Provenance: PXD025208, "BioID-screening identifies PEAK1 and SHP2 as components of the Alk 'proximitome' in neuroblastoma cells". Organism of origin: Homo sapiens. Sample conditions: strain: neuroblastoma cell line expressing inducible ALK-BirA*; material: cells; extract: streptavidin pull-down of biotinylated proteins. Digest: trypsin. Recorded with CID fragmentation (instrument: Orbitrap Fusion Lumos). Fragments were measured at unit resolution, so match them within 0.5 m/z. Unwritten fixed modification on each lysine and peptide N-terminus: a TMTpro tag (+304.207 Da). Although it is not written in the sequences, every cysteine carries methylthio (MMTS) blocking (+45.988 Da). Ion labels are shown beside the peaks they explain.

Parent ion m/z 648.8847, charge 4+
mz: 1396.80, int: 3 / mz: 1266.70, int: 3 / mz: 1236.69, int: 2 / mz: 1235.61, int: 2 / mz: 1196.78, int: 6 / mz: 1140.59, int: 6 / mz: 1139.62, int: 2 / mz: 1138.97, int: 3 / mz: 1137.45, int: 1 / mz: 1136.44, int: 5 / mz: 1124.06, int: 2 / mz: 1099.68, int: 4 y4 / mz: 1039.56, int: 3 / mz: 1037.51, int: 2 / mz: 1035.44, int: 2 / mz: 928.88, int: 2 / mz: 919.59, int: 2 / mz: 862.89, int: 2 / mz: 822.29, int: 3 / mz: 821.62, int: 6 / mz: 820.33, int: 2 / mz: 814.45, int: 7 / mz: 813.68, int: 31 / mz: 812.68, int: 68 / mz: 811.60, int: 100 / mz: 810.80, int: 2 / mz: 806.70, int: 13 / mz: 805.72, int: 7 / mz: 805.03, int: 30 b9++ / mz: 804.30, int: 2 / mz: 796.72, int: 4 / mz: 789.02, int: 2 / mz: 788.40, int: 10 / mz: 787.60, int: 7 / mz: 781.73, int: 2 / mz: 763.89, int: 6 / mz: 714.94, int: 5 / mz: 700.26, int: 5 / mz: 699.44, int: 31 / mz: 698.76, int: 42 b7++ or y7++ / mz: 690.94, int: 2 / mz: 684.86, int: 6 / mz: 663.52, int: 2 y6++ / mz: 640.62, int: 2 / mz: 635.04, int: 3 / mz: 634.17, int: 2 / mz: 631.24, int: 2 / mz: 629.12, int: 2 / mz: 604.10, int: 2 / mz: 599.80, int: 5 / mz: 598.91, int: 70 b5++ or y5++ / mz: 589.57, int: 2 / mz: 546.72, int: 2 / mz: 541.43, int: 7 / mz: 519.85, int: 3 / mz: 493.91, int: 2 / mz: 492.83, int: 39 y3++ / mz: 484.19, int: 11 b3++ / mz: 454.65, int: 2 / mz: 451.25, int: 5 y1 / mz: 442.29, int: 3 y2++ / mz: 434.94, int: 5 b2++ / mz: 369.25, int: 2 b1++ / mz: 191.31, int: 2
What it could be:
* KMVNDAEPDTKK 0.99
Calculated mass: 2591.5099 Da | Explained intensity: 34% | Cleavages seen: 8 of 11 | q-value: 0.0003 | From protein: ATP-dependent RNA helicase DDX18 (DDX18, Q9NVP1) | Measured neutral mass: 2591.510 Da | Residues the ladder does not order: N4-A6, E7-P8